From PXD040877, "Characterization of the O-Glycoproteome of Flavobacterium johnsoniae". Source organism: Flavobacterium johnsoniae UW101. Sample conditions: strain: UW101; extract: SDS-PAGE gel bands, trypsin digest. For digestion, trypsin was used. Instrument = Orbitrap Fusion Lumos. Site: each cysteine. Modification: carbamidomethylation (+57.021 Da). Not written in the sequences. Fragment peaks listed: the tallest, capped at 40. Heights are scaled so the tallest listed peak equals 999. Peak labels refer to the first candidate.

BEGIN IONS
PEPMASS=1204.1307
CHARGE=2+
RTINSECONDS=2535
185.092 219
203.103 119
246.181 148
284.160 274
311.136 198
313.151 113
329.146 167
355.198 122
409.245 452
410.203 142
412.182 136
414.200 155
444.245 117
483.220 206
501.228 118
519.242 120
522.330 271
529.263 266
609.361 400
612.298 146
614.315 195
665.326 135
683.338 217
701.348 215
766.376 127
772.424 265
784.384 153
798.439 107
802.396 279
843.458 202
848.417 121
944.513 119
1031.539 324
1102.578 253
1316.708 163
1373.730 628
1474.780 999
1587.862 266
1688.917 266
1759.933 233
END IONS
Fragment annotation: b2-H2O = 185.092 | b2 = 203.103 | y2 = 246.181 | b3-H2O = 284.160 | y3 = 409.245 | y4 = 522.330 | b6-H2O = 529.263 | y5 = 609.361 | b8-H2O = 701.348 | y6 = 772.424 | b9-H2O = 802.396 | y7 = 843.458 | y8 = 944.513 | y9 = 1031.539 | y10 = 1102.578 | y12 = 1316.708 | y13 = 1373.730 | y14 = 1474.780 | y15 = 1587.862 | y16 = 1688.917 | y17 = 1759.933
Candidate sequences:
1) TTVSGTTATITGLTASTAYSIYVK 0.99
Modified residues: none | Chemical formula: C106H175N25O38 | Calculated mass: 2406.2530 Da | Explained intensity: 69% | Bonds covered: 16 of 23 | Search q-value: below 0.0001 | From protein: Endonuclease I (Fjoh_4723, A5FAQ0) | Location: 319-342 | Protein's organism: Flavobacterium johnsoniae | Observed mass: 2406.247 Da | Order not fixed by the main ion series: V3-T7, L13-T14, V23-K24